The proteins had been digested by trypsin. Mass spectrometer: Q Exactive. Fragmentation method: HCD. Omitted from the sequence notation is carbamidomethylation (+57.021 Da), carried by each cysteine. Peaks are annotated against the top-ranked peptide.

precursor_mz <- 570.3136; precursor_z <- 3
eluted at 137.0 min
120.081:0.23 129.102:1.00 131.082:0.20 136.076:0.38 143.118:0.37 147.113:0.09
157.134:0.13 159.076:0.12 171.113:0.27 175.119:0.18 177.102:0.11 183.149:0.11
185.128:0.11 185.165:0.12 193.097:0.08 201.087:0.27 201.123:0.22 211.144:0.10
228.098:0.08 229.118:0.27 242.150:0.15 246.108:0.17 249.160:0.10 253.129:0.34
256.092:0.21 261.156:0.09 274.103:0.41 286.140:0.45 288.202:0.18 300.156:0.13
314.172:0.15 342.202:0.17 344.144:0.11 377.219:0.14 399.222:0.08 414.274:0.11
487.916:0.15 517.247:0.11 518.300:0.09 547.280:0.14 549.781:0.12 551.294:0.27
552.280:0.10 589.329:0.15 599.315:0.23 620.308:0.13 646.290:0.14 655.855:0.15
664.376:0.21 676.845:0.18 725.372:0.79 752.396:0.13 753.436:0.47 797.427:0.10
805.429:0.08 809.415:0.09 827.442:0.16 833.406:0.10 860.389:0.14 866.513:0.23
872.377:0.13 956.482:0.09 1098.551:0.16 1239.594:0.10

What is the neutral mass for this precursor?
Applying (m/z − 1.00728) × 3 yields 1707.919 Da.

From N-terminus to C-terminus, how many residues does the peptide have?
A total of 16 residues.

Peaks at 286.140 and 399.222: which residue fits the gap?
The difference is 113.082, which corresponds to leucine or isoleucine (L/I), residue mass 113.084.

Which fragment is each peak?
m/z 261.156: y2
m/z 131.082: y2^2
m/z 547.280: y5
m/z 797.427: y7
m/z 1098.551: y10
m/z 549.781: y10^2
m/z 599.315: y11^2
m/z 655.855: y12^2
m/z 805.429: y15^2
m/z 171.113: b2
m/z 286.140: b3
m/z 399.222: b4
m/z 143.118: a2

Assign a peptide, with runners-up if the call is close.
VADLLVSDVHITANKN 0.99

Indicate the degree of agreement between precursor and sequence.
The computed m/z is 570.3125; the error is therefore +2.0 ppm.

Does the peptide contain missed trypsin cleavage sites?
Yes; the enzyme missed 1, after K15.

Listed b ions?
b2, b3 and b4.

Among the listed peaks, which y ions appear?
y2, y5, y7, y10, y11, y12 and y15.